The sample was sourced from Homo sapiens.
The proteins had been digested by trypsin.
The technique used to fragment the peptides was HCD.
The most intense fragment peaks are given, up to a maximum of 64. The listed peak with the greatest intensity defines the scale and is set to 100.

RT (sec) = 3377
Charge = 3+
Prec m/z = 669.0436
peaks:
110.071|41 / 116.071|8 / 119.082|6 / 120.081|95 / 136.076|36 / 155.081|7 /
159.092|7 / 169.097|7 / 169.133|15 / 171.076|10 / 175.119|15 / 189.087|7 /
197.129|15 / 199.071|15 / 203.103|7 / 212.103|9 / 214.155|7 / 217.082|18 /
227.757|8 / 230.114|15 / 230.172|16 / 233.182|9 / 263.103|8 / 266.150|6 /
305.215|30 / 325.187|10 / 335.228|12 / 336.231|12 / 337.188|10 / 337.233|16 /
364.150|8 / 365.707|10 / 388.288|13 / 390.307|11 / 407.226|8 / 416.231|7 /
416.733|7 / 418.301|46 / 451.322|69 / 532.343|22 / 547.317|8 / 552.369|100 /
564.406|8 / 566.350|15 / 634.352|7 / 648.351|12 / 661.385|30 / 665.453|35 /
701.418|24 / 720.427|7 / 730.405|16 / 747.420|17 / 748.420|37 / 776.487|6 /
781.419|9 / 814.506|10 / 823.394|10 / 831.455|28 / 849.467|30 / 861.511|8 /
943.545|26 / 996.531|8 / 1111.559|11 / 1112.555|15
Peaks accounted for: 120.081 is imm F, 171.076 is internal ST-H2O, 189.087 is internal ST, 199.071 is internal ES-H2O, 212.103 is internal TQ-H2O, 217.082 is internal ES, 230.114 is internal TQ, 263.103 is internal FD, 305.215 is intact tag, 364.150 is internal TFD, 390.307 is a(1), 418.301 is b(1), 451.322 is y(1), 532.343 is b(2), 552.369 is y(2), 661.385 is b(3), 665.453 is y(3), 720.427 is a(4), 730.405 is b(4)-H2O, 748.420 is b(4), 776.487 is y(4)-NH3, 831.455 is b(5)-H2O, 849.467 is b(5), 996.531 is b(6), 1111.559 is b(7), 1112.555 is b(7) M+1
Candidate sequences:
1) (+304.21)-LNESTFDTQITK(+304.21), 99%
Modifications: a TMTpro tag on the N-terminus and a TMTpro tag on K12
Molecular formula: C76[13C]14H147N17[15N]4O29
Theoretical neutral mass: 2004.1025 Da
Precursor error: +3.2 ppm
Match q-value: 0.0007
From protein: DNA-dependent protein kinase catalytic subunit (PRKDC, P78527)
Position in protein: 1858-1869
Protein's organism: Homo sapiens
Measured neutral mass: 2004.109 Da
Stretches of unproven order: T8-Q9